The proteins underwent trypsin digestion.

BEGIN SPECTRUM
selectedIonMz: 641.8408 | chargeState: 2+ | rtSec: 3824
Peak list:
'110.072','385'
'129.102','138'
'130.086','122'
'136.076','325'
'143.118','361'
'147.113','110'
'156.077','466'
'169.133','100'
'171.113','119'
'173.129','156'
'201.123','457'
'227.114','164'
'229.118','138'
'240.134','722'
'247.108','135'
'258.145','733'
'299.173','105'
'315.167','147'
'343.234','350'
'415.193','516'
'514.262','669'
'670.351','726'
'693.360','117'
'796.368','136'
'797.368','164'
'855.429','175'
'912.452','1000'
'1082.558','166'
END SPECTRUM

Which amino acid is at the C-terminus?
H = histidine.

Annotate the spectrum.
156.077  y1 +H
227.114  y2 +A
415.193  y4 +TS
514.262  y5 +V
855.429  y9
912.452  y10 +G
1082.558  y12 +GL
201.123  b2 +IS
258.145  b3 +G
670.351  b8
240.134  b3-H2O
173.129  a2
143.118  int GL-CO
171.113  int GL
315.167  int SGLG
110.072  imm H

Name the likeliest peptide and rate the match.
ISGLGGQGVVTSAH, 99%

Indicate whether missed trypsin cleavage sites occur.
No missed cleavages.